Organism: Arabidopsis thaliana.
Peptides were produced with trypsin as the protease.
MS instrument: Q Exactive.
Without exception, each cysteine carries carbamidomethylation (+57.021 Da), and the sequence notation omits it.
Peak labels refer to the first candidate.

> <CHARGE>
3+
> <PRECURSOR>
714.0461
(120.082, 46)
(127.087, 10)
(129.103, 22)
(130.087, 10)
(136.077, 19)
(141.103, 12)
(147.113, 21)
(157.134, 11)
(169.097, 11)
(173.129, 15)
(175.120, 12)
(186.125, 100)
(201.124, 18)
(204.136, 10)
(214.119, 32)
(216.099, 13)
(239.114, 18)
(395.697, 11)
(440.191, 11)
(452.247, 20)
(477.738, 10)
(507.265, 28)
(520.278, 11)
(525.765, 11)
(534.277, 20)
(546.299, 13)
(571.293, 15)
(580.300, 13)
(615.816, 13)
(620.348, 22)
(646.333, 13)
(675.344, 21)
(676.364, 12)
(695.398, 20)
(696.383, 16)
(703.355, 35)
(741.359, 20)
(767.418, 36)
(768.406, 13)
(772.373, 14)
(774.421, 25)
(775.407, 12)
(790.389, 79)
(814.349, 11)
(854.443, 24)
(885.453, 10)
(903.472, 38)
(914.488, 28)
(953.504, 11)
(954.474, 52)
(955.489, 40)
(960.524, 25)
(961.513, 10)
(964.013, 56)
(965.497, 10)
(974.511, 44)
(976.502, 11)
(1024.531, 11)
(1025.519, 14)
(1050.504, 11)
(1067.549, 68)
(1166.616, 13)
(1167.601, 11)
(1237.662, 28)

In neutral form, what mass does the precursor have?
From (m/z − 1.00728) × 3 we get 2139.116 Da.

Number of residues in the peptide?
Peptide length = 21 residues.

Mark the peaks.
147.113 y1, 204.136 y2, 452.247 y4, 646.333 y6, 703.355 y7, 790.389 y8, 395.697 y8^2+, 903.472 y9, 974.511 y10, 964.013 y19^2+, 214.119 b2, 954.474 b9, 477.738 b9^2+, 1067.549 b10, 534.277 b10^2+, 1166.616 b11, 1237.662 b12, 129.103 y1-18, 130.087 y1-17, 571.293 y5-18, 772.373 y8-18, 885.453 y9-18, 955.489 y19-17^2+, 525.765 b10-17^2+, 767.418 b16-18^2+, 186.125 a2, 173.129 int LS-28, 201.124 int LS, 239.114 int HT, 120.082 imm. F

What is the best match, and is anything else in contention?
NVGLDRPSDLVALSGGHTFGK
Reliability: almost certain

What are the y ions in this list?
y1, y2, y4, y6, y7, y8, y9, y10 and y19.